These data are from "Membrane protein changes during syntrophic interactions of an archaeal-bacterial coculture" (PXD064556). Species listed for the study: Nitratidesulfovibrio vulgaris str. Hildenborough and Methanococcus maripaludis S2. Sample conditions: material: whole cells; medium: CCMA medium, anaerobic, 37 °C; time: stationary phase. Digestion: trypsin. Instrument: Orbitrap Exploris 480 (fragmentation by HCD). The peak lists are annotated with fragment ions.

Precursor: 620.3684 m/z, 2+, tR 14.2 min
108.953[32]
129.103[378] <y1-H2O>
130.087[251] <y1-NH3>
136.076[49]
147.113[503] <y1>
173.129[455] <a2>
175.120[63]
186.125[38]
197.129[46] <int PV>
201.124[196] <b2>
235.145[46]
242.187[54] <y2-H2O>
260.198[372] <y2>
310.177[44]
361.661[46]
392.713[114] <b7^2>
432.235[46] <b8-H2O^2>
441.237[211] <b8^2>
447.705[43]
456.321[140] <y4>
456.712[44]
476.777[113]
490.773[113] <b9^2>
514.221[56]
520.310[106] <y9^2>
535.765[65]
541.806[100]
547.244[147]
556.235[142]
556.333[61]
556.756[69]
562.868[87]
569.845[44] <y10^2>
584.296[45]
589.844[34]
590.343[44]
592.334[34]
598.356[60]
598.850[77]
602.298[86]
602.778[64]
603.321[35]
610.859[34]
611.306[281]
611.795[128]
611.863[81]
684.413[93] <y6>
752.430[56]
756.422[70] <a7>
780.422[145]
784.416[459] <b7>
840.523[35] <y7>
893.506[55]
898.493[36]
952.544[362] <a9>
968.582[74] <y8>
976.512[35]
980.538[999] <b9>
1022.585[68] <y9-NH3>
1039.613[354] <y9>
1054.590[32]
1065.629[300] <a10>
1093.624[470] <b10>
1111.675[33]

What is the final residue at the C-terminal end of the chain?
It is lysine (K).

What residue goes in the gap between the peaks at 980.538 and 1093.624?
A residue mass of 113.084, that of leucine or isoleucine (L/I), matches the observed gap of 113.086.

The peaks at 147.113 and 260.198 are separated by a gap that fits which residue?
The two peaks differ by 113.085; this matches leucine or isoleucine (L/I), residue mass 113.084.

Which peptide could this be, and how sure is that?
TVAQRPMPVIK
Conf.: 99%